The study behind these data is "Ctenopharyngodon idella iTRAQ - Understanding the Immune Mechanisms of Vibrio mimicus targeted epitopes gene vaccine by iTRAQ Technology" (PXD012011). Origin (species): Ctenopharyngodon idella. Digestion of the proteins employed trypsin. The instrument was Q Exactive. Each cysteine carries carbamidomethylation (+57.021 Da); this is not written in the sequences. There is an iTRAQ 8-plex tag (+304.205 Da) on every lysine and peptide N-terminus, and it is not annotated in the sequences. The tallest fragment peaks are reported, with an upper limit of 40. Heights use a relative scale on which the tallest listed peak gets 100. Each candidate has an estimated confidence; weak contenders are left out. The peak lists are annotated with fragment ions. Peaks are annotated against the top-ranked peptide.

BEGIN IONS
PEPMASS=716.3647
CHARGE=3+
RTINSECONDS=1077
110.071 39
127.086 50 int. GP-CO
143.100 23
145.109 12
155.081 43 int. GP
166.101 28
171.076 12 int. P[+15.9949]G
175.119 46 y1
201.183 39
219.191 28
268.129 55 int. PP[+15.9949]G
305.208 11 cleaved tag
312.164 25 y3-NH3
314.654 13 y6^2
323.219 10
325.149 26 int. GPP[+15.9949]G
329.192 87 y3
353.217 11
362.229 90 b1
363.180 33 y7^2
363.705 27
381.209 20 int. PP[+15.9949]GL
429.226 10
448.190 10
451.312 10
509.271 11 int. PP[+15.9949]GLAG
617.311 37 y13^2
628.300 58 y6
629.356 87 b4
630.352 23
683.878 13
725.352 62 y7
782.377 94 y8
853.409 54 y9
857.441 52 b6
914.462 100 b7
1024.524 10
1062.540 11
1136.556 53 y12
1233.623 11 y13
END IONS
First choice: GPP[+15.9949]GPMGPP[+15.9949]GLAGPP[+15.9949]GEPGR, probability 0.70; else something else, probability 0.30
Measured neutral mass: 2146.072 Da